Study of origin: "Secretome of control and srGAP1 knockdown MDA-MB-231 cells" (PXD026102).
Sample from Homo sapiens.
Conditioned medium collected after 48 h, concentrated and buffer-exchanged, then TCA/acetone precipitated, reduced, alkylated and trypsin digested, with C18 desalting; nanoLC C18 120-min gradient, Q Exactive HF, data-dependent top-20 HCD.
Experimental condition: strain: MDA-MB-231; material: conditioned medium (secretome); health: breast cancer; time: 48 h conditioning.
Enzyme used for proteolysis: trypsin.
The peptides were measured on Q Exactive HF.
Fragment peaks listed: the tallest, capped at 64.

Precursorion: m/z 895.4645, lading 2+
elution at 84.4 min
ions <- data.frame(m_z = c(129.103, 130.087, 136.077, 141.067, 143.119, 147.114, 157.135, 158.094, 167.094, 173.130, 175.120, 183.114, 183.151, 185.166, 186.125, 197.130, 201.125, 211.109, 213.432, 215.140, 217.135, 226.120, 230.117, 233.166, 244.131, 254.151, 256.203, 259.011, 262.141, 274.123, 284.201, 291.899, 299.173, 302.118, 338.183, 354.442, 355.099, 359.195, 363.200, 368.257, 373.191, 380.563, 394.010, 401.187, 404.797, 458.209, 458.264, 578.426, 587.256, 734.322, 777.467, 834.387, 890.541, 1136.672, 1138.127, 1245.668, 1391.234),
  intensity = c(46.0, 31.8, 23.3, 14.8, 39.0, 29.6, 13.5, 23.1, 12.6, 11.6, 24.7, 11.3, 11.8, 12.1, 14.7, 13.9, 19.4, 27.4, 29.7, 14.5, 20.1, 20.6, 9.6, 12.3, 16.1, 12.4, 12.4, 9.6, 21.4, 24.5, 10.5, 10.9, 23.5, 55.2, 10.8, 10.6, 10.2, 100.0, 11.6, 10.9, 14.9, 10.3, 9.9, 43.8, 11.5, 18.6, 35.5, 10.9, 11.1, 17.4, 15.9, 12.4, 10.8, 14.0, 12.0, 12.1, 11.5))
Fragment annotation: 147.114 y_1; 262.141 y_2; 359.195 y_3; 458.264 y_4; 302.118 b_2; 401.187 b_3; 458.209 b_4; 587.256 b_5; 734.322 b_6; 129.103 y_1-H2O; 130.087 y_1-NH3; 244.131 y_2-H2O; 274.123 a_2; 373.191 a_3
First choice: [Formyl]-C[Carbamidomethyl]LVGEFVSDALLVPDK - 90%
Modifications: formylation on the N-terminus and carbamidomethylation on C1
Theoretical neutral mass: 1788.8968 Da
Cleavages seen: 9 of 15
From protein: Amyloid-beta precursor protein (APP, P05067)
Position in protein: 117-132
Protein's organism: Homo sapiens